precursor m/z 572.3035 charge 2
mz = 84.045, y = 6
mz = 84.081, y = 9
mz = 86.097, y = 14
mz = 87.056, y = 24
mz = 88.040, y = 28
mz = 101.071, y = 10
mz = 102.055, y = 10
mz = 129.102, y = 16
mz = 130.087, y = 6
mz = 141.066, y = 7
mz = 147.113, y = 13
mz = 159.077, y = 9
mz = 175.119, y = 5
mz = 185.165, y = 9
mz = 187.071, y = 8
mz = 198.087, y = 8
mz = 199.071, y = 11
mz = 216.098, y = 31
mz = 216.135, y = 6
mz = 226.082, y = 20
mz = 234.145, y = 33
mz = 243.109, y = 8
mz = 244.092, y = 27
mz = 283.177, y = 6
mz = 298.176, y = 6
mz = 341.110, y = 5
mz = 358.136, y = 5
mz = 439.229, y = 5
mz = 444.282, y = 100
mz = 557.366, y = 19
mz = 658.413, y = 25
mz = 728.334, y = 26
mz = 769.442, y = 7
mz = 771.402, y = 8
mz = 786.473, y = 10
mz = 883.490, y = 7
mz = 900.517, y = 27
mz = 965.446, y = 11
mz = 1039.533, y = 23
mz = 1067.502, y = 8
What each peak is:
| m/z | ion |
|---|---|
| 147.113 | y1 +K |
| 234.145 | y2 +S |
| 444.282 | y4 +PI |
| 557.366 | y5 +L |
| 658.413 | y6 +T |
| 786.473 | y7 +Q |
| 900.517 | y8 +N |
| 244.092 | b2 +NE |
| 358.136 | b3 +N |
| 129.102 | y1-H2O |
| 130.087 | y1-NH3 |
| 216.135 | y2-H2O |
| 769.442 | y7-NH3 |
| 883.490 | y8-NH3 |
| 226.082 | b2-H2O |
| 341.110 | b3-NH3 |
| 87.056 | a1 |
| 216.098 | a2 |
| 243.109 | internal NQ |
| 298.176 | internal PIS |
| 84.045 | imm E-H2O |
| 84.081 | imm K-NH3 |
| 86.097 | imm L/I |
| 101.071 | imm Q |
| 102.055 | imm E |
Candidates: {"NENQTLPISK": "very high"}
Elemental formula: C48H82N14O18
Error: -0.6 ppm
Share of listed intensity explained: 72%
Neutral mass: 1142.592 Da
Order taken from the database: N1-E2, P7-I8

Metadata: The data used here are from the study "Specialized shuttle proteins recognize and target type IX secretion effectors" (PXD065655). Origin (species): Flavobacterium johnsoniae. Experimental condition: strain: CJ1827 (streptomycin-resistant derivative of ATCC 17061); material: cell lysate; medium: Casitone Yeast Extract (CYE); extract: anti-GFP co-immunoprecipitation after DSSO cross-linking. Cleavage enzyme: trypsin. The mass spectrometer used for acquisition was Q Exactive Plus. The software merged each recognised isotope cluster into one peak at charge 1.